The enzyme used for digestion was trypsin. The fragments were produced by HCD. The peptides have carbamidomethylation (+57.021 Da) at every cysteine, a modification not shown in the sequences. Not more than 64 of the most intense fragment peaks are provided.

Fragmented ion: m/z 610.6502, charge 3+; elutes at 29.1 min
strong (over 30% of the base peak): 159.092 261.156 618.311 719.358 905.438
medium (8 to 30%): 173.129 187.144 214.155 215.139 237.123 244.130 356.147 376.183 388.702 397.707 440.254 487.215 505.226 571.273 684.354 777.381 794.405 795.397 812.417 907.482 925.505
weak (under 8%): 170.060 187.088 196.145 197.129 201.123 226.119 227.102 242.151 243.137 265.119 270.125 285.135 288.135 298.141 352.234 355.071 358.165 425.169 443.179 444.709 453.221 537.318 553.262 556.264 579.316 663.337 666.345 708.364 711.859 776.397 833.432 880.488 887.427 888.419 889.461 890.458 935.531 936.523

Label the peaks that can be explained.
{"261.16": "y2 +NK", "376.18": "y3 +D", "505.23": "y4 +E", "618.31": "y5 +L", "719.36": "y6 +T", "905.44": "y7 +W", "453.22": "y7(2+)", "242.15": "b2 +QI", "812.42": "b7", "925.51": "b8 +I", "244.13": "y2-NH3", "487.22": "y4-H2O", "887.43": "y7-H2O", "888.42": "y7-NH3", "444.71": "y7-NH3(2+)", "352.23": "b3-H2O", "579.32": "b5-NH3", "708.36": "b6-NH3", "794.41": "b7-H2O", "795.40": "b7-NH3", "397.71": "b7-H2O(2+)", "776.40": "b13-H2O(2+)", "214.16": "a2", "173.13": "internal SI-CO", "187.14": "internal TL-CO", "197.13": "internal TL-H2O", "201.12": "internal SI", "215.14": "internal TL", "227.10": "internal PE", "243.14": "internal LE", "270.13": "internal WT-H2O", "288.14": "internal WT", "356.15": "internal PEE", "443.18": "internal PEES", "556.26": "internal PEESI", "159.09": "imm. W"}

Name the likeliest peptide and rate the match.
QIKPEESIWTLEDNK (99%)

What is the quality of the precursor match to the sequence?
A theoretical m/z of 610.6475 puts the error at +4.4 ppm.

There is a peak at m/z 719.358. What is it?
For m/z 719.358, the assignment is y6: the last 6 residues (TLEDNK), charge 1+.

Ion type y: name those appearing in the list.
y2, y3, y4, y5, y6 and y7.

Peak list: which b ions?
b2, b7 and b8.